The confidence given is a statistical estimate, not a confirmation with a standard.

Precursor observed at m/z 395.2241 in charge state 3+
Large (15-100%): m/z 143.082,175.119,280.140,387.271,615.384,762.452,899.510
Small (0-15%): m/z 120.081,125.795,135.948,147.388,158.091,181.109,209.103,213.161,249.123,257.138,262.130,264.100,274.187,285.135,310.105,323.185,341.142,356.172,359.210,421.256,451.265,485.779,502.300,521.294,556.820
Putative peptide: AAAAHFLDLVR (prob. 99%)
PTMs: none
Chemical formula: C54H86N16O14
Mass error: -0.4 ppm
Explained intensity: 88%
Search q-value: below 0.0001
Measured neutral mass: 1182.650 Da
Fragment assignments: 120.081 -> F immonium, 143.082 -> b2, 158.091 -> y1-NH3, 175.119 -> y1, 181.109 -> AH-CO internal, 209.103 -> AH internal, 213.161 -> LV internal, 257.138 -> HF-CO internal, 274.187 -> y2, 280.140 -> AAH internal, 285.135 -> HF internal, 356.172 -> AHF internal, 387.271 -> y3, 485.779 -> y8^2, 502.300 -> y4, 521.294 -> y9^2, 556.820 -> y10^2, 615.384 -> y5, 762.452 -> y6, 899.510 -> y7

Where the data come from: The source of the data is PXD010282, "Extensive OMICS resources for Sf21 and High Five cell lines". Species in the dataset: Spodoptera frugiperda and Trichoplusia ni. The sample: strain: High Five; material: cells; extract: tryptic peptides, high pH reversed-phase prefractionated; method: MaxQuant Andromeda peak list, HCD FTMS. Digestion was done with trypsin. Note that fragments of known charge are reported as if singly charged.